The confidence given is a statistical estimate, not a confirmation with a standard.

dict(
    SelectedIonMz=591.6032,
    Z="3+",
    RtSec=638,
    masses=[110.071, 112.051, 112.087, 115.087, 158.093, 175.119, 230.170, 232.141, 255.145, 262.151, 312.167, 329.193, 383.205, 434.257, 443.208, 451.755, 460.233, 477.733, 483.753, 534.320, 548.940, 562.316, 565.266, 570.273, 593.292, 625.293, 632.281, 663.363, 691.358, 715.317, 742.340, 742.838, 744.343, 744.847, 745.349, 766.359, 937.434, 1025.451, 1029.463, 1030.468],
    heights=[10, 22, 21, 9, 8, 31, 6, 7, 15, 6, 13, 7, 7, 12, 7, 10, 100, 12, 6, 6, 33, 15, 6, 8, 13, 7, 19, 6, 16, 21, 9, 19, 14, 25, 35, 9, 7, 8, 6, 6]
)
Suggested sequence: [TMTpro]-EQEM[Oxidation]RM[Oxidation]GDMGPR (confidence 0.99)
Monoisotopic mass: 1771.7976 Da | Mass error: -5.5 ppm | Matched intensity: 51% | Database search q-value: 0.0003 | Organism: Homo sapiens | Precursor neutral mass: 1771.788 Da
Ion assignments: 112.087: imm(R-NH3), 158.093: y1-NH3, 175.119: y1, 255.145: y2-NH3, 312.167: y3-NH3, 329.193: y3, 434.257: b1, 443.208: y4-NH3, 460.233: y4, 534.320: a2, 562.316: b2, 570.273: parent-CH4SO(3+), 632.281: y6, 663.363: a3, 691.358: b3, 715.317: y7-CH4SO

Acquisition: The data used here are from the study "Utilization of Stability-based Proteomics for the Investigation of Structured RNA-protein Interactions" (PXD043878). organism=Homo sapiens. Experimental condition: strain: LNCaP; material: nuclear lysate. Proteolysis: trypsin. Fragmentation by HCD; spectra measured on Orbitrap Exploris 480.